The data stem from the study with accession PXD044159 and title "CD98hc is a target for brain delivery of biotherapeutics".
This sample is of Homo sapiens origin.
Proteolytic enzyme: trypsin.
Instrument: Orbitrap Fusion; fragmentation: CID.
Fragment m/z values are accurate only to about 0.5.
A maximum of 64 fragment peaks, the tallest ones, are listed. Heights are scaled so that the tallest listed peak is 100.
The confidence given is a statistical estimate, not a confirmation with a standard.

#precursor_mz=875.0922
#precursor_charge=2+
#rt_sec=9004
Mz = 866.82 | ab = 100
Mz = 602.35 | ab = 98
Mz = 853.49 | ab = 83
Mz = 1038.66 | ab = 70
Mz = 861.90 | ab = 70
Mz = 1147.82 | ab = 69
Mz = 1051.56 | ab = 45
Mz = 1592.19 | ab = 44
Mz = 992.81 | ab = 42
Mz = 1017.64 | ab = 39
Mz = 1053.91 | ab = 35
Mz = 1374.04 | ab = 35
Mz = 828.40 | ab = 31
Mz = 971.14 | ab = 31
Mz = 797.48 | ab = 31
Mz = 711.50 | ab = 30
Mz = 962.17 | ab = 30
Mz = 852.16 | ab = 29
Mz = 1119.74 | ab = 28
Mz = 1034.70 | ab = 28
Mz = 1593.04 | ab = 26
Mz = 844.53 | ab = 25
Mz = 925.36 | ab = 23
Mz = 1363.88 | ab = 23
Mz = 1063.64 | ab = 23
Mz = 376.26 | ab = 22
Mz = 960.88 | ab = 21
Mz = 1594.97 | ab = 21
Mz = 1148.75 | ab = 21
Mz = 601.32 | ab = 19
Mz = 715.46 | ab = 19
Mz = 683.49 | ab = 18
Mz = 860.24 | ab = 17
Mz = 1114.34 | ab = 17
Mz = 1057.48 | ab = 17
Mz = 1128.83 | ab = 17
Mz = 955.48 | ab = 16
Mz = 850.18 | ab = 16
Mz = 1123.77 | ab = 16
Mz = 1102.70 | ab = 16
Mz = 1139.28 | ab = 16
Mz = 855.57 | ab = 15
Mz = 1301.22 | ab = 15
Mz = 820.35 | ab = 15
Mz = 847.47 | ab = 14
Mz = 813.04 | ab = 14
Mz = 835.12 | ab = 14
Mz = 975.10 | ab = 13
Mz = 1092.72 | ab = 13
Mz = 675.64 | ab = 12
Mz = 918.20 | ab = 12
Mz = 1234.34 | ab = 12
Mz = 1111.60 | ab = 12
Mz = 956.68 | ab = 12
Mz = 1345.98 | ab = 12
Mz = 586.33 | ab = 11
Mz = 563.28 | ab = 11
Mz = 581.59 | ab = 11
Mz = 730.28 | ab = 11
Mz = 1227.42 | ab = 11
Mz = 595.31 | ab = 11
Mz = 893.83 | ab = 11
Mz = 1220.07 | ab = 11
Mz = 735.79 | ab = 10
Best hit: (tmt)-RLLVPILLPEK(tmt), very strong, 99%
Calculated mass: 1748.1694 Da
Precursor error: +0.3 ppm
Explained intensity: 33%
Cleavages seen: 6 of 10
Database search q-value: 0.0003
Protein match: Mannose-P-dolichol utilization defect 1 protein (MPDU1, O75352)
Organism: Homo sapiens
Peak assignments: {"376.26": "y1", "595.31": "b3-NH3", "602.35": "y3", "683.49": "a4", "711.50": "b4", "715.46": "y4", "828.40": "y5", "1017.64": "b7-NH3", "1034.70": "b7", "1038.66": "y7", "1119.74": "y8-H2O", "1147.82": "b8", "1148.75": "b8 M+1", "1363.88": "y10", "1374.04": "b10"}